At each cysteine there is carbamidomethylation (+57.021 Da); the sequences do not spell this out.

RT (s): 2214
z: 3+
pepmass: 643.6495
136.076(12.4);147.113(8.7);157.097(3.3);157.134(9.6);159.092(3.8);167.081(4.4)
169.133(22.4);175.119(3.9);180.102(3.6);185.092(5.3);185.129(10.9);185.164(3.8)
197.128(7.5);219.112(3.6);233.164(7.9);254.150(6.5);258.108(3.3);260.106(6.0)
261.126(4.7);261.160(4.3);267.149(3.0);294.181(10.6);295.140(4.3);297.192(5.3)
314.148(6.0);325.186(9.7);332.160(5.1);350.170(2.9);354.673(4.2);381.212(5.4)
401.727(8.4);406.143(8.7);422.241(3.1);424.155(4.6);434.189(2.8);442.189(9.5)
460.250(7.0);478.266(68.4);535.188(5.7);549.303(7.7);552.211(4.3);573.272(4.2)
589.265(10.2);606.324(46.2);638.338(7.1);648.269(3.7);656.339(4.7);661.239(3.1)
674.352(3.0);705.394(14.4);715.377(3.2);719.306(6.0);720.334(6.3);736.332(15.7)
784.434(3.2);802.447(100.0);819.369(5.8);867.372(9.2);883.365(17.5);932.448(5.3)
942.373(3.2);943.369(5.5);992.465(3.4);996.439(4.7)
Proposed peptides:
1) LAM(ox)QEFM(ox)LMPVGAPSFK - more likely than not
2) LAM(ox)QEFMLM(ox)PVGAPSFK - less likely
Too few site-determining ions to place the modification firmly.
Precursor neutral mass: 1927.927 Da
Assignments, assuming the first:
* 147.113 = y1
* 294.181 = y2
* 381.212 = y3
* 478.266 = y4
* 549.303 = y5
* 606.324 = y6
* 705.394 = y7
* 802.447 = y8
* 401.727 = y8++
* 185.129 = b2
* 332.160 = b3
* 589.265 = b5
* 736.332 = b6
* 883.365 = b7
* 460.250 = y4-H2O
* 784.434 = y8-H2O
* 719.306 = b6-NH3
* 819.369 = b7-CH4SO
* 932.448 = b8-CH4SO
* 157.134 = a2
* 157.097 = int VG
* 167.081 = int PS-H2O
* 169.133 = int PV-CO
* 185.092 = int PS
* 197.128 = int PV
* 254.150 = int PVG
* 258.108 = int QE
* 261.126 = int M(ox)L
* 325.186 = int PVGA
* 406.143 = int EFM(ox)-H2O
* 422.241 = int PVGAP
* 424.155 = int EFM(ox)
* 552.211 = int M(ox)QEF

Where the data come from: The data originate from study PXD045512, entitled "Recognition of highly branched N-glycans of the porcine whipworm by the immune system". The sample was taken from Trichuris suis. Enzyme: trypsin. Source instrument: Q Exactive.